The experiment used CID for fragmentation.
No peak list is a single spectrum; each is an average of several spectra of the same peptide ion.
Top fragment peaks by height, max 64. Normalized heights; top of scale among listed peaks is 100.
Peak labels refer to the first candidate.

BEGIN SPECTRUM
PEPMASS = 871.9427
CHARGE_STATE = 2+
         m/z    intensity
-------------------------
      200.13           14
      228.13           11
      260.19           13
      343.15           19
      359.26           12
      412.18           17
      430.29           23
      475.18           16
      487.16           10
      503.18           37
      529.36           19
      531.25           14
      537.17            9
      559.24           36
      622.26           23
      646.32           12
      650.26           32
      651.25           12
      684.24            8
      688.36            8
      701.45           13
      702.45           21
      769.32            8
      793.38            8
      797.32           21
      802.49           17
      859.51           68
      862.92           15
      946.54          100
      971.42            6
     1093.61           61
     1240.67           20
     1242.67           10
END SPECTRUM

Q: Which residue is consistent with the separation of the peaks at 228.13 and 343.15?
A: Subtraction gives 115.02, which matches the residue mass of aspartate (D) (115.03).

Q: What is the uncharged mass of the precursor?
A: Computed: 1741.871 Da. Method: (m/z − 1.00728) × 2.

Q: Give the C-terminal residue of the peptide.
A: Lysine (K).

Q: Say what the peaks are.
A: 260.19 -> y2, 359.26 -> y3, 430.29 -> y4, 529.36 -> y5, 701.45 -> y7, 802.49 -> y8, 859.51 -> y9, 946.54 -> y10, 1093.61 -> y11, 1240.67 -> y12, 228.13 -> b2, 343.15 -> b3, 503.18 -> b4, 650.26 -> b5, 797.32 -> b6, 200.13 -> a2, 475.18 -> a4, 622.26 -> a5, 769.32 -> a6, 862.92 -> precursor-H2O 2+

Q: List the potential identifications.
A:
1. NIDC(+57.02)FFSGTTAVAVIK - 99%

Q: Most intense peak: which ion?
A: You are looking at y10 at m/z 946.54, which corresponds to the last 10 residues (SGTTAVAVIK), charge 1+.

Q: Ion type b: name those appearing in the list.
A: b2, b3, b4, b5 and b6.